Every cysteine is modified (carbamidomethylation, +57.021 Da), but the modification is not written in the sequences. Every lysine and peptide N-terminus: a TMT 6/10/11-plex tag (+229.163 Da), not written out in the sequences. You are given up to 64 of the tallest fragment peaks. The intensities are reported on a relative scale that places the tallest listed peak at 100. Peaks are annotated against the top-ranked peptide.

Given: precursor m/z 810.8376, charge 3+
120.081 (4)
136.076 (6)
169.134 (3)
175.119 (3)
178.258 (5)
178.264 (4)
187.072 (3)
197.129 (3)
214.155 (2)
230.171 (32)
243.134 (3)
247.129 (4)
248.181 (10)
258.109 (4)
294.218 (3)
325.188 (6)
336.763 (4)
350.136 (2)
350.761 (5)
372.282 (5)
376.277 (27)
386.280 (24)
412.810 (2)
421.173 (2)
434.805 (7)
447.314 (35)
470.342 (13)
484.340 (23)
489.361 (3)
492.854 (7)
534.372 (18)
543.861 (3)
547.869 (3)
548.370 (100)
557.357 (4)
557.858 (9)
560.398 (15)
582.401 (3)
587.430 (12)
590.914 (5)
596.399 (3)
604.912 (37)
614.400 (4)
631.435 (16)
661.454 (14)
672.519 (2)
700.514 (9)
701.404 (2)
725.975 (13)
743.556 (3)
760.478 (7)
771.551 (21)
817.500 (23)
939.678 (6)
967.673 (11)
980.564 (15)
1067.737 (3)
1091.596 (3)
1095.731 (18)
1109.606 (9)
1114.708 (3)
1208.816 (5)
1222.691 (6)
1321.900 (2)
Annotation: 376.277 y1 +K, 447.314 y2 +A, 560.398 y3 +I, 631.435 y4 +A, 760.478 y5 +E, 817.500 y6 +G, 980.564 y7 +Y, 1109.606 y8 +E, 1222.691 y9 +L, 587.430 b1 +K, 294.218 b1 2+, 700.514 b2 +L, 350.761 b2 2+, 771.551 b3 +A, 386.280 b3 2+, 434.805 b4 2+ +P, 967.673 b5 +V, 484.340 b5 2+, 1095.731 b6 +Q, 548.370 b6 2+, 1208.816 b7 +I, 604.912 b7 2+, 1321.900 b8 +L, 661.454 b8 2+, 725.975 b9 2+ +E, 1091.596 y8-H2O, 596.399 b7-NH3 2+, 672.519 a2, 743.556 a3, 939.678 a5, 1067.737 a6, 169.134 PV-CO internal, 187.072 GE internal, 197.129 PV internal, 243.134 LE internal, 258.109 GEA internal, 325.188 PVQ internal, 350.136 EYG internal, 421.173 YGEA internal, 136.076 imm. Y, 230.171 whole tag
Match: KLAPVQILEYGEAIAK
Certainty: secure
Chemical formula: C105[13C]12H195N22[15N]3O29 | Mass error: +1.8 ppm | Matched intensity: 82% | Bonds covered: 15 of 15 | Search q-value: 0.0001 | Measured neutral mass: 2429.491 Da | Order not shown by the fragments: none

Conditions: Taxon: Cricetulus griseus. Sample details: tmt channels: CHO-K1-IgG cells, CHL-YN-IgG cells, lung tissue (triplicates); fraction: 24. Protease for the digest: trypsin. Setup: Orbitrap Fusion Lumos, HCD.